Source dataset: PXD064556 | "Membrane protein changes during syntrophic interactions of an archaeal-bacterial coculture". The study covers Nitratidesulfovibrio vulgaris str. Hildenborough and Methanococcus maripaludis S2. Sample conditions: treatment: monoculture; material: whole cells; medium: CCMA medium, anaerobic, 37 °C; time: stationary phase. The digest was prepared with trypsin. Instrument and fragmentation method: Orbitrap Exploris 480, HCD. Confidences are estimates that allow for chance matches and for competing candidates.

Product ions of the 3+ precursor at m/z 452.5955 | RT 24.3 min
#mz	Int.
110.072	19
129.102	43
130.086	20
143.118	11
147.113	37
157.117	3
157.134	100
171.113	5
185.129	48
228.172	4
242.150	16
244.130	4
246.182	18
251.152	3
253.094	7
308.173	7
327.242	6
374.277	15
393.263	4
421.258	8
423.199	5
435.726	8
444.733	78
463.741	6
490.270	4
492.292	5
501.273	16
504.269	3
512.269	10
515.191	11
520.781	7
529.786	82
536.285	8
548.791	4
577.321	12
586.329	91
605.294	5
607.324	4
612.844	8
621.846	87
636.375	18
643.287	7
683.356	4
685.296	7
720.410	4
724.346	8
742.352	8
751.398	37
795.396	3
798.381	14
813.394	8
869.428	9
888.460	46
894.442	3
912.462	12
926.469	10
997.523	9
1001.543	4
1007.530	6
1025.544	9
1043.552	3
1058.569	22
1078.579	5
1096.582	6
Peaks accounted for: [(110.072, "imm(H)"), (129.102, "y1-H2O"), (130.086, "y1-NH3"), (143.118, "IG-CO internal"), (147.113, "y1"), (157.134, "a2"), (171.113, "IG internal"), (185.129, "b2"), (228.172, "y2-H2O"), (242.150, "AIG internal"), (244.130, "DK internal"), (246.182, "y2"), (251.152, "IH internal"), (253.094, "HD internal"), (308.173, "GIH internal"), (374.277, "y3"), (421.258, "IGIH internal"), (423.199, "GIHD internal"), (435.726, "y7-H2O²⁺"), (444.733, "y7²⁺"), (490.270, "FDKV internal"), (501.273, "y8²⁺"), (515.191, "HDFD internal"), (520.781, "y9-H2O²⁺"), (529.786, "y9²⁺"), (577.321, "y10-H2O²⁺"), (586.329, "y10²⁺"), (612.844, "y11-H2O²⁺"), (621.846, "y11²⁺"), (636.375, "y5"), (720.410, "b7"), (751.398, "y6"), (888.460, "y7"), (1001.543, "y8"), (1058.569, "y9")]
Putative IDs:
  LAIGIHDFDKVK | 0.99
PTMs: none; Monoisotopic mass: 1354.7609 Da; Intensity explained: 83%; Bonds covered: 10 of 11; Source protein: Phenylalanine--tRNA ligase beta subunit (pheT, Q6LXU2); Residues: 142-153; Taxon: Methanococcus maripaludis; Order taken from the database: F8-D9